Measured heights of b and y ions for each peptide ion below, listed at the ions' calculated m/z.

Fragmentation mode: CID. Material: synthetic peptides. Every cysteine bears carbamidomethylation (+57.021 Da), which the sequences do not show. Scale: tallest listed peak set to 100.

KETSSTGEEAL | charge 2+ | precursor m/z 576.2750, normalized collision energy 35
(203.139, 9) (y2+)
(258.145, 2) (b2+)
(332.182, 5) (y3+)
(359.193, 7) (b3+)
(410.688, 1) (b8++)
(446.225, 8) (b4+)
(461.224, 3) (y4+)
(475.209, 15) (b9++)
(510.728, 100) (b10++)
(518.246, 9) (y5+)
(533.257, 8) (b5+)
(619.293, 6) (y6+)
(634.304, 14) (b6+)
(691.326, 4) (b7+)
(706.325, 7) (y7+)
(793.357, 6) (y8+)
(820.368, 20) (b8+)
(894.405, 4) (y9+)
(949.411, 35) (b9+)
(1020.448, 35) (b10+)

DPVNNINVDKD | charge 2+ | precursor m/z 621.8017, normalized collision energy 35
(213.087, 9) (b2+)
(262.140, 16) (y2+)
(312.155, 27) (b3+)
(377.167, 42) (y3+)
(409.206, 4) (y7++)
(426.198, 18) (b4+)
(466.228, 4) (y8++)
(476.235, 22) (y4+)
(515.762, 22) (y9++)
(540.241, 20) (b5+)
(555.283, 64) (b10++)
(564.288, 100) (y10++)
(590.278, 80) (y5+)
(653.325, 40) (b6+)
(703.362, 24) (y6+)
(767.368, 18) (b7+)
(817.405, 33) (y7+)
(866.437, 36) (b8+)
(931.448, 89) (y8+)
(981.464, 29) (b9+)
(1030.516, 13) (y9+)
(1109.559, 4) (b10+)
(1127.569, 9) (y10+)

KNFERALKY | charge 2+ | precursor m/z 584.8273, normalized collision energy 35
(182.081, 5) (y1+)
(243.145, 2) (b2+)
(247.652, 1) (y4++)
(310.176, 11) (y2+)
(373.701, 2) (b6++)
(430.243, 5) (b7++)
(494.297, 100) (y4+)
(519.256, 1) (b4+)
(520.780, 17) (y8++)
(650.398, 5) (y5+)
(675.357, 2) (b5+)
(746.394, 5) (b6+)
(779.441, 4) (y6+)
(859.478, 40) (b7+)
(926.509, 10) (y7+)
(987.573, 12) (b8+)
(1040.552, 16) (y8+)

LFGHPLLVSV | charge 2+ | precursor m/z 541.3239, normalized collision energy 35
(205.118, 42) (y2+)
(261.160, 4) (b2+)
(304.187, 11) (y3+)
(382.737, 2) (y7++)
(389.734, 2) (b7++)
(411.248, 2) (y8++)
(417.271, 4) (y4+)
(439.268, 15) (b8++)
(455.240, 9) (b4+)
(482.784, 85) (b9++)
(484.782, 8) (y9++)
(627.408, 7) (y6+)
(665.377, 7) (b6+)
(764.466, 4) (y7+)
(778.461, 24) (b7+)
(821.488, 11) (y8+)
(877.529, 100) (b8+)
(964.561, 18) (b9+)
(968.556, 2) (y9+)

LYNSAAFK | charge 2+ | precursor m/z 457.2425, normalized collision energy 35
(277.155, 25) (b2+)
(294.181, 3) (y2+)
(365.218, 3) (y3+)
(391.198, 4) (b3+)
(400.701, 2) (y7++)
(436.255, 3) (y4+)
(523.287, 11) (y5+)
(620.304, 4) (b6+)
(637.330, 100) (y6+)
(767.372, 1) (b7+)
(800.394, 11) (y7+)

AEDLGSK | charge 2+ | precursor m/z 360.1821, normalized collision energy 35
(147.113, 4) (y1+)
(201.087, 42) (b2+)
(202.629, 2) (y4++)
(234.145, 2) (y2+)
(260.142, 2) (y5++)
(291.166, 10) (y3+)
(316.114, 11) (b3+)
(324.664, 6) (y6++)
(404.250, 9) (y4+)
(429.198, 3) (b4+)
(519.277, 100) (y5+)
(573.251, 1) (b6+)
(648.320, 9) (y6+)

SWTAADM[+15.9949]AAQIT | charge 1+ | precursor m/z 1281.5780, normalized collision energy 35
(650.318, 1) (y6+)
(765.345, 1) (y7+)
(779.303, 2) (b7+)
(836.382, 1) (y8+)
(850.340, 3) (b8+)
(907.419, 2) (y9+)
(921.377, 8) (b9+)
(1008.467, 2) (y10+)
(1049.436, 23) (b10+)
(1162.520, 100) (b11+)

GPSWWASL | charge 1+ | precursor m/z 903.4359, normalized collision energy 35
(428.193, 7) (b4+)
(476.250, 11) (y4+)
(614.272, 45) (b5+)
(662.330, 12) (y5+)
(685.309, 100) (b6+)
(749.362, 6) (y6+)
(772.341, 64) (b7+)
(846.414, 14) (y7+)

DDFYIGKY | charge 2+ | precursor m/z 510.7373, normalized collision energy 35
(182.081, 47) (y1+)
(231.061, 20) (b2+)
(310.176, 12) (y2+)
(367.198, 100) (y3+)
(378.130, 41) (b3+)
(395.710, 12) (y6++)
(420.200, 33) (b7++)
(453.224, 8) (y7++)
(480.282, 81) (y4+)
(541.193, 48) (b4+)
(643.345, 72) (y5+)
(654.277, 84) (b5+)
(711.298, 15) (b6+)
(790.413, 44) (y6+)
(839.393, 68) (b7+)

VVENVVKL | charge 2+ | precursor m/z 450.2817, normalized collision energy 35
(132.102, 7) (y1+)
(199.144, 35) (b2+)
(260.197, 36) (y2+)
(286.692, 1) (y5++)
(328.187, 11) (b3+)
(351.213, 2) (y6++)
(359.265, 17) (y3+)
(384.734, 46) (b7++)
(400.747, 6) (y7++)
(442.230, 8) (b4+)
(458.334, 4) (y4+)
(541.298, 18) (b5+)
(572.377, 13) (y5+)
(640.366, 54) (b6+)
(701.419, 100) (y6+)
(768.461, 41) (b7+)
(800.488, 7) (y7+)

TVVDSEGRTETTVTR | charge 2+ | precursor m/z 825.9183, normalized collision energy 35
(276.167, 1) (y2+)
(375.235, 2) (y3+)
(476.283, 3) (y4+)
(502.251, 1) (b5+)
(510.775, 27) (y9++)
(575.297, 2) (y10++)
(577.330, 18) (y5+)
(588.281, 2) (b11++)
(618.813, 100) (y11++)
(676.326, 5) (y12++)
(688.315, 10) (b7+)
(706.373, 5) (y6+)
(725.860, 4) (y13++)
(775.394, 2) (y14++)
(807.421, 20) (y7+)
(844.416, 3) (b8+)
(945.464, 3) (b9+)
(963.522, 2) (y8+)
(1020.543, 2) (y9+)
(1074.506, 14) (b10+)
(1175.554, 3) (b11+)
(1276.602, 3) (b12+)
(1375.670, 5) (b13+)
(1476.718, 6) (b14+)

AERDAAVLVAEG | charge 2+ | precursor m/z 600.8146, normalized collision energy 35
(201.087, 7) (b2+)
(205.082, 5) (y2+)
(276.119, 19) (y3+)
(357.188, 2) (b3+)
(375.187, 10) (y4+)
(413.725, 11) (b8++)
(463.259, 38) (b9++)
(472.215, 3) (b4+)
(488.271, 25) (y5+)
(498.777, 64) (b10++)
(500.775, 4) (y10++)
(543.252, 7) (b5+)
(563.299, 100) (b11++)
(565.296, 11) (y11++)
(587.340, 4) (y6+)
(614.289, 5) (b6+)
(658.377, 1) (y7+)
(713.358, 36) (b7+)
(826.442, 29) (b8+)
(844.441, 1) (y9+)
(925.510, 66) (b9+)
(996.547, 29) (b10+)

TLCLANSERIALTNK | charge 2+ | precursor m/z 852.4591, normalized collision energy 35
(261.156, 12) (y2+)
(362.203, 36) (y3+)
(375.170, 12) (b3+)
(408.259, 4) (y7++)
(475.287, 28) (y4+)
(488.254, 8) (b4+)
(523.258, 16) (b9++)
(546.325, 28) (y5+)
(559.291, 16) (b5+)
(573.317, 4) (y10++)
(579.800, 8) (b10++)
(608.836, 8) (y11++)
(615.319, 16) (b11++)
(659.409, 24) (y6+)
(665.378, 4) (y12++)
(671.861, 12) (b12++)
(673.334, 8) (b6+)
(722.385, 20) (b13++)
(745.393, 60) (y13++)
(760.366, 16) (b7+)
(779.406, 20) (b14++)
(801.935, 16) (y14++)
(815.510, 64) (y7+)
(889.408, 8) (b8+)
(944.552, 20) (y8+)
(1031.584, 28) (y9+)
(1045.510, 28) (b9+)
(1145.627, 56) (y10+)
(1158.594, 40) (b10+)
(1216.664, 36) (y11+)
(1229.631, 80) (b11+)
(1329.749, 12) (y12+)
(1342.715, 100) (b12+)
(1443.762, 48) (b13+)
(1489.779, 8) (y13+)
(1557.805, 16) (b14+)

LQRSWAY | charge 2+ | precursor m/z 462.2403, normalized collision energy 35
(182.081, 72) (y1+)
(242.150, 9) (b2+)
(243.145, 4) (b4++)
(253.118, 23) (y2+)
(371.703, 35) (b6++)
(398.251, 9) (b3+)
(405.698, 5) (y6++)
(439.198, 25) (y3+)
(485.283, 18) (b4+)
(526.230, 7) (y4+)
(671.362, 26) (b5+)
(682.331, 19) (y5+)
(742.399, 100) (b6+)
(810.389, 4) (y6+)